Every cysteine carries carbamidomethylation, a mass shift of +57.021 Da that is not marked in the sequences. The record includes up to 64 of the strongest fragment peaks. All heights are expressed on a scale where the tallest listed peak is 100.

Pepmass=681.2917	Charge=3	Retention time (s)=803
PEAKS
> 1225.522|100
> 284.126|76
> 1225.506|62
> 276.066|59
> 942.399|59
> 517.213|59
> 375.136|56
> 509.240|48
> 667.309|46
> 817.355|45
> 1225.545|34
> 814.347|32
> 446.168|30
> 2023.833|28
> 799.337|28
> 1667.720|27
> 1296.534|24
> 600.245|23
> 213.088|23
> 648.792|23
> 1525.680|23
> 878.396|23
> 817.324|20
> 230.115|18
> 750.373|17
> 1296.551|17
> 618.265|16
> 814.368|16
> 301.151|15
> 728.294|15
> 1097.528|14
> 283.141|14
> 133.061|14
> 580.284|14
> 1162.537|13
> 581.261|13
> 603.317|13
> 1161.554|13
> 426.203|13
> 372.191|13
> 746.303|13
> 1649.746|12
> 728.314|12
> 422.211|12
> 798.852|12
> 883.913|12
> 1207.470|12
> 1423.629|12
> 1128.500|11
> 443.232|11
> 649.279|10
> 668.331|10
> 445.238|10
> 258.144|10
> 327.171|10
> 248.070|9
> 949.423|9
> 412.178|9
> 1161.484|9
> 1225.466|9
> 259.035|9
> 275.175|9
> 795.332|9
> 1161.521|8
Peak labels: y2 = 275.18; y3 = 422.21; y4 = 509.24; y5 = 580.28; y6 = 667.31; y7 = 814.35; y9 = 942.40; y11 = 1128.50; y12 = 1225.52; y13 = 1296.55; y13++ = 648.79; y15 = 1525.68; y16++ = 798.85; y17 = 1667.72; y18++ = 883.91; b2 = 276.07; b3 = 375.14; b4 = 446.17; b5 = 517.21; b6 = 618.27; b7 = 746.30; b8 = 817.36; y2-NH3 = 258.14; y4-CH4SO = 445.24; y6-CH4SO = 603.32; y6-H2O = 649.28; y9-CH4SO = 878.40; y12-CH4SO = 1161.52; y12-H2O = 1207.47; y17-H2O = 1649.75; b6-H2O = 600.25; b7-H2O = 728.29; b8-H2O = 799.34; a2 = 248.07; internal PD = 213.09; internal TQ = 230.12; internal ATQ-H2O = 283.14; internal APD = 284.13; internal ATQ = 301.15; internal AATQ = 372.19; internal QAPD = 412.18
Rank 1: DCVAATQAPDAGAM(ox)SASM(ox)QK - near certain, 99%
Share of listed intensity explained: 74%
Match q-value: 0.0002
Measured neutral mass: 2040.853 Da

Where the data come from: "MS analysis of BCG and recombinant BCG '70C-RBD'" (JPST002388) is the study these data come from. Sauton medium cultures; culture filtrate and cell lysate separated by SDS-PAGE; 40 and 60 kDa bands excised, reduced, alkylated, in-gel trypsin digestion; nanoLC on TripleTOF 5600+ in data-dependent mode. Sample details: organism: Mycobacterium bovis BCG; medium: Sauton medium; extract: SDS-PAGE gel band, in-gel trypsin digest. Protease: trypsin. Recorded on TripleTOF 5600.